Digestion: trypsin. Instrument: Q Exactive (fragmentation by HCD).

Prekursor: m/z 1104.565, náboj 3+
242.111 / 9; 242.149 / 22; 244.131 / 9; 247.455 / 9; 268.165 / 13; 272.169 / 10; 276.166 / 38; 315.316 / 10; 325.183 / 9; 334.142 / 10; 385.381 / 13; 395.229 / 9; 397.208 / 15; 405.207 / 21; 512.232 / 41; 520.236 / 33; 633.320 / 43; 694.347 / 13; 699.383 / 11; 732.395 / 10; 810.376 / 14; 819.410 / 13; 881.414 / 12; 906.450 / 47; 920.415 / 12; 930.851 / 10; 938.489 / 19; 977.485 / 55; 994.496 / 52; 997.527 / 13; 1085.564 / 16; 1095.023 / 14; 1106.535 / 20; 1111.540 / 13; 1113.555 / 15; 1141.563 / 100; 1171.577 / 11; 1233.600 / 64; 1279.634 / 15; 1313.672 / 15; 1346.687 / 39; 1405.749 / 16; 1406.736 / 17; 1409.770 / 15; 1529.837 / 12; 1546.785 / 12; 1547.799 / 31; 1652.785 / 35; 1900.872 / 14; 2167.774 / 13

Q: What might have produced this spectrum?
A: FLRDYDALFPVAEDISLLQQASSVLDETR
Confidence: high

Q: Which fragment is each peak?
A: 242.15 int LQ, 268.17 int PVA, 276.17 y2, 397.21 int PVAE, 405.21 y3, 512.23 int PVAED, 520.24 y4, 633.32 y5, 732.40 y6, 810.38 b6, 819.41 y7, 881.41 b7, 906.45 y8, 977.49 y9, 994.50 b8, 1141.56 b9, 1233.60 y11, 1346.69 y12, 1546.79 y14, 1652.79 b14